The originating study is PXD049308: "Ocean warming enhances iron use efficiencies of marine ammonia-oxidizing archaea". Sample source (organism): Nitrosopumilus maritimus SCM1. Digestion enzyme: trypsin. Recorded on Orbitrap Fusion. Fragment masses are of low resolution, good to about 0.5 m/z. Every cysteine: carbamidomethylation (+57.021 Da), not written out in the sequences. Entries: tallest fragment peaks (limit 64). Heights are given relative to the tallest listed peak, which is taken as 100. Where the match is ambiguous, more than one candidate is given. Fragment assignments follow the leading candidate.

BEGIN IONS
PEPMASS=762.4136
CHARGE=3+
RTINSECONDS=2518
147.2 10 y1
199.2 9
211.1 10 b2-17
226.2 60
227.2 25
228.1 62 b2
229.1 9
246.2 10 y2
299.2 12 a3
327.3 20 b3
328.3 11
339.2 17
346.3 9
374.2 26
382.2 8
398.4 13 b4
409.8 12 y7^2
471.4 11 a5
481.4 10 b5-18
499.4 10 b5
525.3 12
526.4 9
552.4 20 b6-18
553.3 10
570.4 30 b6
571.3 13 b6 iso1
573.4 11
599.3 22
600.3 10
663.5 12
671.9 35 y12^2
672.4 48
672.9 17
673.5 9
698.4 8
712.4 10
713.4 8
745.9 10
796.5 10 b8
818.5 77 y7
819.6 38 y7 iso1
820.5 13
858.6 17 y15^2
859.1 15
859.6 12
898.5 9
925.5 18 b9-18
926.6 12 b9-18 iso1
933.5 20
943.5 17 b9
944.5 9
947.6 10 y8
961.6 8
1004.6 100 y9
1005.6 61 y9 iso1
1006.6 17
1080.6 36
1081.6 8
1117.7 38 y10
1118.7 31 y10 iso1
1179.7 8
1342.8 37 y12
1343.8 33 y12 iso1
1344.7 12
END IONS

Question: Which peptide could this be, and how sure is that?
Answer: VQVATAPEFPQIGEPSQFLVK [0.99]